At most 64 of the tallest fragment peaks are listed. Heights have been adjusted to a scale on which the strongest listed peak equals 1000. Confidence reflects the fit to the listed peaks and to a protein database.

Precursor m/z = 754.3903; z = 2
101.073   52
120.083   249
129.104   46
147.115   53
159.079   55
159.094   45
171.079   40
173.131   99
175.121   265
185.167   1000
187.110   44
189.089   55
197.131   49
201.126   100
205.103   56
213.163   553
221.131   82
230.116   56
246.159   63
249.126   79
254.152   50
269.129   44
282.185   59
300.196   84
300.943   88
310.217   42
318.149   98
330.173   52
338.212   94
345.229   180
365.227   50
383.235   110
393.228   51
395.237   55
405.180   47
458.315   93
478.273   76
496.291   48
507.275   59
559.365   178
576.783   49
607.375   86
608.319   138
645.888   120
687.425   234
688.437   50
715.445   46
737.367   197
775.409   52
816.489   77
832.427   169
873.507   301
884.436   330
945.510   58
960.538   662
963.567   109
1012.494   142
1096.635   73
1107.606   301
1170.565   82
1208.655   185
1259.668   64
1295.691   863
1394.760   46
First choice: [Gln->pyro-Glu]-QIIGTQFETNFAR (prob. 0.99)
Elemental formula: C68H102N18O21; Mass error: +12.8 ppm; Explained intensity: 23%; Bonds covered: 10 of 12; Neutral mass: 1506.766 Da
Fragment ions: 101.073: imm. Q, 120.083: imm. F, 175.121: y1, 197.131: a2, 246.159: y2, 310.217: a3, 338.212: b3, 393.228: y3, 395.237: b4, 405.180: int QFE, 478.273: b5-H2O, 507.275: y4, 576.783: y10-H2O++, 608.319: y5, 737.367: y6, 884.436: y7, 1012.494: y8, 1170.565: y10

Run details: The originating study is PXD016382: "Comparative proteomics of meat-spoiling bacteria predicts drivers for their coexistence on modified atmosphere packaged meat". The sample: material: bacterial cells; medium: meat simulation medium; time: exponential growth phase. Proteins were proteolysed with trypsin. Instrument and fragmentation method: Q Exactive HF-X, HCD.